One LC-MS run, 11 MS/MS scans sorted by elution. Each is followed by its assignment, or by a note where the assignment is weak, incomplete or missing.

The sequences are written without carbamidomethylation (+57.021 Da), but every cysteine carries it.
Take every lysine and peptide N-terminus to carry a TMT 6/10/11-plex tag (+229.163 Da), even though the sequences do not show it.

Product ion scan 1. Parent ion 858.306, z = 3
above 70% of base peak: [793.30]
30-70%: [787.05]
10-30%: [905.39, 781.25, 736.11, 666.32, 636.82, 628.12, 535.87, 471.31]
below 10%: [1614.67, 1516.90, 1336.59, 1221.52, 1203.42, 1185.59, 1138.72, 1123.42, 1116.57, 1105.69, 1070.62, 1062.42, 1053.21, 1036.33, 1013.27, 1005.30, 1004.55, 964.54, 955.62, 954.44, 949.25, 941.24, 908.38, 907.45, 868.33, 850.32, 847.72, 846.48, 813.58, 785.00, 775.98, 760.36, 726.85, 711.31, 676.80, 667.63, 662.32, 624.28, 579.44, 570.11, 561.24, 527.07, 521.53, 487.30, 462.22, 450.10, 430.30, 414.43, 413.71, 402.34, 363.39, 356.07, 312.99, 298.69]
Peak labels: 450.10 y4, 579.44 y5 +E, 666.32 y6 +S, 781.25 y7 +D, 1005.30 y9 +GS[+79.9663], 1221.52 y11 +SE, 1336.59 y12 +D, 430.30 b2 +AE, 487.30 b3 +G, 624.28 b4 +H, 711.31 b5 +S, 413.71 b6²⁺ +D, 941.24 b7 +D, 471.31 b7²⁺, 1070.62 b8 +E, 535.87 b8²⁺, 676.80 b10²⁺ +S[+79.9663]D, 785.00 b12²⁺ +SE, 813.58 b13²⁺ +G, 954.44 b15²⁺ +S[+79.9663]D, 1062.42 b17²⁺ +SE, 850.32 y8-H3PO4, 907.45 y9-H3PO4, 1036.33 y10-H3PO4, 1123.42 y11-H3PO4, 1203.42 y11-H2O, 570.11 b9-H3PO4²⁺, 628.12 b10-H3PO4²⁺, 736.11 b12-H3PO4²⁺, 775.98 b12-H2O²⁺, 847.72 b14-H3PO4²⁺, 905.39 b15-H3PO4²⁺, 949.25 b16-H3PO4²⁺, 1013.27 b17-H3PO4²⁺, 908.38 y9-H3PO4 iso1
Proposed peptide: AEGHSDDES[+79.9663]DSEGS[+79.9663]DSESTSR
Confidence in the match: 80%
Alternative assignments: AEGHSDDES[+79.9663]DS[+79.9663]EGSDSESTSR (prob. 15%)
These differ only in where the modification sits.
Neutral mass: 2571.896 Da

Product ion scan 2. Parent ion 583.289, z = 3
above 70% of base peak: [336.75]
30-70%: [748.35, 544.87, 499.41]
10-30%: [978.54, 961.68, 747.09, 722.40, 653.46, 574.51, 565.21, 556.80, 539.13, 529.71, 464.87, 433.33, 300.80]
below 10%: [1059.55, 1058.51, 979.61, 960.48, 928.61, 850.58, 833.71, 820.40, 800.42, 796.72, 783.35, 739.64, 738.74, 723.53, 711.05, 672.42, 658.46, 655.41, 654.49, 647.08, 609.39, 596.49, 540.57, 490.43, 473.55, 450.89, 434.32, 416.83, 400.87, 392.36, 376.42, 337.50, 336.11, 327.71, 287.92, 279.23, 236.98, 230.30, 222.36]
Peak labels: 376.42 y1 +K, 433.33 y2 +G, 820.40 y5 +S[+79.9663]GY, 279.23 b4²⁺, 672.42 b5 +D, 336.75 b5²⁺, 800.42 b6 +Q, 400.87 b6²⁺, 928.61 b7 +Q, 464.87 b7²⁺, 658.46 b10²⁺ +S[+79.9663]GY, 850.58 y6-H3PO4, 978.54 y7-H3PO4, 1059.55 y7-NH3, 655.41 b5-NH3, 499.41 b8-H3PO4²⁺, 609.39 b10-H3PO4²⁺, 596.49 y3 or y8²⁺, 653.46 y4 or y10²⁺, 722.40 y5-H3PO4 or y11-H2O²⁺, 434.32 y2 iso1, 979.61 y7-H3PO4 iso1
Proposed peptide: GRGGDQQS[+79.9663]GYGK
Confidence in the match: 99%
Calculated monoisotopic mass: 1746.8456 Da | Explained intensity: 50% | Neutral mass: 1746.845 Da | Residues whose order the peaks leave open: G1-G4, S8-Y10

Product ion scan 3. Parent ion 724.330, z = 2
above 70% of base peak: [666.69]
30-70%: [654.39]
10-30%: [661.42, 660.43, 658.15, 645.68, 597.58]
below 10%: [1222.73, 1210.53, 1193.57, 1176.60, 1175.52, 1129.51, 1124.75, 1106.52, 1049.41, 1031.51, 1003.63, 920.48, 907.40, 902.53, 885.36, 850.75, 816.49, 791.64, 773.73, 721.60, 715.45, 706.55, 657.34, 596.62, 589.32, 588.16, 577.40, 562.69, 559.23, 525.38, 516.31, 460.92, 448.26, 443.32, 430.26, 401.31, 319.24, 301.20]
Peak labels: 657.34 y5, 401.31 y7²⁺ +GS, 443.32 b2 +GR, 920.48 b7, 1049.41 b8 +E, 525.38 b8²⁺, 1106.52 b9 +G, 301.20 y3-H3PO4, 430.26 y4-H3PO4, 559.23 y5-H3PO4, 907.40 y9-H3PO4, 902.53 b7-H2O, 1031.51 b8-H2O, 1175.52 b10-H3PO4, 715.45 parent-H2O²⁺, 1176.60 b10-H3PO4 iso1
Proposed peptide: GRGFGSEEGS[+79.9663]R
Confidence in the match: 80%
Alternative assignments: GRGFGS[+79.9663]EEGSR (prob. 20%)
These differ only in where the modification sits.
Neutral mass: 1446.645 Da

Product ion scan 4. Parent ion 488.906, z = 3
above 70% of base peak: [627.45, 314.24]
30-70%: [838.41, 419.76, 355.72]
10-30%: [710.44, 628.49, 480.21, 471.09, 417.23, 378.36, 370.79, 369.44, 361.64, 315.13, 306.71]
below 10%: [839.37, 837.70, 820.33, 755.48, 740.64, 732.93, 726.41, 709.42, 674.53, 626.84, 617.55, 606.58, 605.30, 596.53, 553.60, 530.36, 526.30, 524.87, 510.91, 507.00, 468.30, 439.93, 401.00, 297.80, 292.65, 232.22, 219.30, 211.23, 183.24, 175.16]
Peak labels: 175.16 y1 +R, 232.22 y2 +G, 417.23 y4 +GQ, 530.36 y5 +I, 627.45 y6 +P, 314.24 y6²⁺, 755.48 y7 +Q, 378.36 y7²⁺, 710.44 b4, 355.72 b4²⁺, 838.41 b5 +Q, 419.76 b5²⁺, 468.30 b6²⁺ +P, 524.87 b7²⁺ +I, 306.71 b4-H3PO4²⁺, 370.79 b5-H3PO4²⁺, 628.49 y6 iso1, 839.37 b5 iso1
Proposed peptide: SS[+79.9663]PEQPIGQGR
Confidence in the match: 65%
Alternative assignments: S[+79.9663]SPEQPIGQGR (prob. 35%)
These differ only in where the modification sits.
Neutral mass: 1463.696 Da

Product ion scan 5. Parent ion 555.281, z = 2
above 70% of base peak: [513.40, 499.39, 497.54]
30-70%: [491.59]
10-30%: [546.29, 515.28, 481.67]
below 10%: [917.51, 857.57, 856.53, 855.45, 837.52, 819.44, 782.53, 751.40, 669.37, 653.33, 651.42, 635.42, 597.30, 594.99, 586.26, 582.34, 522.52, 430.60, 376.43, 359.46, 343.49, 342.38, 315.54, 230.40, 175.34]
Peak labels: 175.34 y1 +R, 359.46 y3 +PS, 513.40 y5 +PG, 343.49 b1 +L, 430.60 b2 +S, 597.30 b3 +S[+79.9663], 751.40 b5 +PG, 669.37 y7-H3PO4, 499.39 b3-H3PO4, 653.33 b5-H3PO4, 837.52 b7-H3PO4, 315.54 a1, 546.29 parent-H2O²⁺
Proposed peptide: LSS[+79.9663]PGPSR
Confidence in the match: 98%
Calculated monoisotopic mass: 1108.5481 Da | Explained intensity: 52% | Neutral mass: 1108.547 Da | Residues whose order the peaks leave open: P4-G5, P6-S7

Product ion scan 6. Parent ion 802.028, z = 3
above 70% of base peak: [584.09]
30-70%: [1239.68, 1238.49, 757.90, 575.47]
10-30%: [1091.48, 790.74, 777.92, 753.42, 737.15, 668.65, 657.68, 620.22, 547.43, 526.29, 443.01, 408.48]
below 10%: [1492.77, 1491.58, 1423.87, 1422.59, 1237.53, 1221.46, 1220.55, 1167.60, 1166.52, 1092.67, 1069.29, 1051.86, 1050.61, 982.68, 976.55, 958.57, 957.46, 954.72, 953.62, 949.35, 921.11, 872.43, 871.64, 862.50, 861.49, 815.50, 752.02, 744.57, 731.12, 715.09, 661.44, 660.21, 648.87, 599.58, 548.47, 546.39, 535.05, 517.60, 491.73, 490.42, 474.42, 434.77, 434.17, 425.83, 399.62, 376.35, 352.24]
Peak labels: 376.35 y1 +K, 490.42 y2 +N, 547.43 y3 +G, 661.44 y4 +N, 815.50 y6 +PG, 408.48 y6²⁺, 491.73 y7²⁺ +S[+79.9663], 1166.52 y9 +PS, 584.09 y9²⁺, 657.68 y10²⁺ +F, 715.09 y11²⁺ +D, 861.49 b6, 976.55 b7 +D, 1091.48 b8 +D, 1238.49 b9 +F, 620.22 b9²⁺, 668.65 b10²⁺ +P, 1422.59 b11 +S, 443.01 y7-H3PO4²⁺, 1220.55 b9-H2O, 548.47 y3 iso1, 862.50 b6 iso1, 1092.67 b8 iso1, 1167.60 y9 iso1, 1239.68 b9 iso1
Proposed peptide: EGNTTEDDFPSS[+79.9663]PGNGNK
Confidence in the match: 98%
Calculated monoisotopic mass: 2403.0633 Da | Explained intensity: 52% | Neutral mass: 2403.062 Da | Residues whose order the peaks leave open: E1-E6, P13-G14

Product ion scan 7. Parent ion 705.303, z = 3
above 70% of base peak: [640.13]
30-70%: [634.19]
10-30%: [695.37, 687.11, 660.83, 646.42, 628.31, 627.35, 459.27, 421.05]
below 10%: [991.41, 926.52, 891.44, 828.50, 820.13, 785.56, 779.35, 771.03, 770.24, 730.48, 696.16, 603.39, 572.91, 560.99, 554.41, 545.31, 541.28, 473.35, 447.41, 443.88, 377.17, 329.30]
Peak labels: 473.35 y7²⁺, 603.39 y9²⁺ +PY, 695.37 y11²⁺ +PS, 828.50 y13²⁺ +VS[+79.9663], 459.27 b3 +GGD, 554.41 y9-H3PO4²⁺, 646.42 y11-H3PO4²⁺, 687.11 y11-NH3²⁺, 627.35 b5-H3PO4, 891.44 b7-H2O
Proposed peptide: GGDVS[+79.9663]PSPYSSSS[+79.9663]WRR
Confidence in the match: 20%
Alternative assignments: GGDVS[+79.9663]PSPYSSS[+79.9663]SWRR (prob. 20%); GGDVS[+79.9663]PSPYSS[+79.9663]SSWRR (prob. 15%); GGDVS[+79.9663]PSPYS[+79.9663]SSSWRR (prob. 15%)
These differ only in where the modification sits.
Neutral mass: 2112.887 Da

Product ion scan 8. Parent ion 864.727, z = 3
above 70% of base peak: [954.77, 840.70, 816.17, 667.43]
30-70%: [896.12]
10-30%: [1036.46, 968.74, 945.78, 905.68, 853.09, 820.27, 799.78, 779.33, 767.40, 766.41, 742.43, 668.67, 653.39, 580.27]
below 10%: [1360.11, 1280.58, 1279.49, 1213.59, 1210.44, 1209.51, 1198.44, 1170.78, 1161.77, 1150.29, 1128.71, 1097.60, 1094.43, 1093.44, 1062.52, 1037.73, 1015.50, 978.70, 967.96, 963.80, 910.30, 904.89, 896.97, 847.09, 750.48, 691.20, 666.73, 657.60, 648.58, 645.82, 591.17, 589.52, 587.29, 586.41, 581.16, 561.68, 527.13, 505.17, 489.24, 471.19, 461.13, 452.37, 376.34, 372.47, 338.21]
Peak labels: 338.21 y2 +YR, 452.37 y3 +N, 580.27 y4 +Q, 667.43 y5 +S, 766.41 y6 +V, 968.74 y8 +TT, 1097.60 y9 +E, 657.60 y11²⁺ +TD, 750.48 y13²⁺ +GE, 779.33 y14²⁺ +G, 586.41 b3 +QID, 840.70 b5 +SS[+79.9663], 1036.46 b7 +PV, 1093.44 b8 +G, 1279.49 b10 +GE, 691.20 b11²⁺ +T, 963.80 b16²⁺, 742.43 b5-H3PO4, 954.77 b16-H2O²⁺, 581.16 y4 iso1, 587.29 b3 iso1, 1280.58 b10 iso1
Proposed peptide: QIDSS[+79.9663]PVGGETDETTVSQNYR
Confidence in the match: 75%
Alternative assignments: QIDS[+79.9663]SPVGGETDETTVSQNYR (prob. 20%)
These differ only in where the modification sits.
Neutral mass: 2591.159 Da

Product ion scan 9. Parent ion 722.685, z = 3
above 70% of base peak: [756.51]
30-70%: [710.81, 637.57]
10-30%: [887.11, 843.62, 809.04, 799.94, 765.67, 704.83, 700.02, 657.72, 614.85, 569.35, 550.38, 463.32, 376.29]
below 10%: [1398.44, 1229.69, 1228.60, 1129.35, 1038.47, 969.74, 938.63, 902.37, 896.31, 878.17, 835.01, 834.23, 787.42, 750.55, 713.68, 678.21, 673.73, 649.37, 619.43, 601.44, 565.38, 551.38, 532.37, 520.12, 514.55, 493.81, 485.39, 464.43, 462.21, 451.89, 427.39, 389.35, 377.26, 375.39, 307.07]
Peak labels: 376.29 y1 +K, 463.32 y2 +S, 550.38 y3 +S, 637.57 y4 +S, 750.55 y5 +I, 938.63 y7 +ST, 1228.60 b8, 614.85 b8²⁺, 765.67 b11²⁺ +STI, 809.04 b12²⁺ +S, 619.43 y4-H2O, 485.39 b3-H3PO4, 649.37 b9-H2O²⁺, 700.02 b10-H2O²⁺, 756.51 b11-H2O²⁺, 799.94 b12-H2O²⁺, 843.62 b13-H2O²⁺, 887.11 b14-H2O²⁺, 377.26 y1 iso1, 464.43 y2 iso1, 551.38 y3 iso1, 1229.69 b8 iso1
Proposed peptide: S[+79.9663]SVQEECVSTISSSK
Confidence in the match: 50%
Alternative assignments: SS[+79.9663]VQEECVSTISSSK (prob. 50%)
These differ only in where the modification sits.
Neutral mass: 2165.033 Da

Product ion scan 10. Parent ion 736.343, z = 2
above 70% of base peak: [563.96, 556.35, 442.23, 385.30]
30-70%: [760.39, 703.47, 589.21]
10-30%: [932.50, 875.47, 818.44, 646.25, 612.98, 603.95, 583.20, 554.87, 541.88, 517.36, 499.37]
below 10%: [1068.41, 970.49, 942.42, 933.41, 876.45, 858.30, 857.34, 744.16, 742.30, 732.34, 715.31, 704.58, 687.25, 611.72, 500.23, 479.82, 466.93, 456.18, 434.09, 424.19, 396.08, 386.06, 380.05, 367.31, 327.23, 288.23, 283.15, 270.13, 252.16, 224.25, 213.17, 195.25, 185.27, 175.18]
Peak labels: 175.18 y1 +R, 288.23 y2 +I, 703.47 y5 +T[+79.9663]AY, 583.20 b3 +SHE, 385.30 b5²⁺ +GE, 270.13 y2-H2O, 932.50 b6-H2O, 704.58 y5 iso1, 933.41 b6-H2O iso1
Proposed peptide: SHEGET[+79.9663]AYIR
Confidence in the match: 45%
Alternative assignments: SHEGETAY[+79.9663]IR (prob. 30%); S[+79.9663]HEGETAYIR (prob. 20%)
These differ only in where the modification sits.
Neutral mass: 1470.671 Da

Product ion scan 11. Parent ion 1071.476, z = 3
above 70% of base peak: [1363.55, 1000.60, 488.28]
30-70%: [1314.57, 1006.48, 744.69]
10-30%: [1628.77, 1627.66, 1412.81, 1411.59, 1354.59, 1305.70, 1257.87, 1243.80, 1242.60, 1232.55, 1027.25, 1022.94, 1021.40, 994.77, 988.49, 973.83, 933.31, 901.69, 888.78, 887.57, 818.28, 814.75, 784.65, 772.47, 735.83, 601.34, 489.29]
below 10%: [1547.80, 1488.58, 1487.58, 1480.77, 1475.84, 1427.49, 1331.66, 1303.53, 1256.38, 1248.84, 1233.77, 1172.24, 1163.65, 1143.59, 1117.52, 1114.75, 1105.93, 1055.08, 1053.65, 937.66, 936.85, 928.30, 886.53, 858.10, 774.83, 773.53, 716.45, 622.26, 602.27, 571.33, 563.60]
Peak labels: 488.28 y4, 601.34 y5 +L, 772.47 y7 +GN, 887.57 y8 +D, 988.49 y9 +T, 1117.52 y10 +E, 1232.55 y11 +D, 1303.53 y12 +A, 1487.58 y14 +PS, 744.69 y14²⁺, 818.28 y15²⁺ +F, 901.69 y16²⁺ +S[+79.9663], 936.85 y17²⁺ +A, 571.33 b3 +LLD, 886.53 b6 +LSD, 1163.65 b19²⁺, 1363.55 b23²⁺, 1143.59 b9-H3PO4, 1480.77 b12-H3PO4, 814.75 b13-H3PO4²⁺, 1172.24 b20-H3PO4²⁺, 1257.87 b22-H3PO4²⁺, 1314.57 b23-H3PO4²⁺, 1411.59 b24²⁺ or b11, 489.29 y4 iso1, 602.27 y5 iso1, 773.53 y7 iso1, 1488.58 y14 iso1
Proposed peptide: LLDLSDSTS[+79.9663]VAS[+79.9663]FPSADETDGNLPESR
Confidence in the match: 20%
Alternative assignments: LLDLSDS[+79.9663]TSVAS[+79.9663]FPSADETDGNLPESR (prob. 20%); LLDLS[+79.9663]DSTSVAS[+79.9663]FPSADETDGNLPESR (prob. 15%); LLDLSDSTS[+79.9663]VASFPS[+79.9663]ADETDGNLPESR (prob. 10%)
These differ only in where the modification sits.
Neutral mass: 3211.406 Da

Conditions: In terms of species, the sample is from Homo sapiens. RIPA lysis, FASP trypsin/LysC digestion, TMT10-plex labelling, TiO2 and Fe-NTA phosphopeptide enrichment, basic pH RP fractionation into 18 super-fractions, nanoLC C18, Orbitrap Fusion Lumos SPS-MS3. Sample conditions: strain: ALL-5 primary acute lymphoblastic leukemia cells; material: cells (G1 phase, elutriated); health: acute lymphoblastic leukemia; medium: Iscove's Modified Dulbecco's Medium with supplements; extract: phosphopeptide enriched (TiO2 and Fe-NTA). Proteins were subjected to digestion with trypsin. Spectrometer: Orbitrap Fusion Lumos. MS2 resolution: low (0.5 m/z tolerance).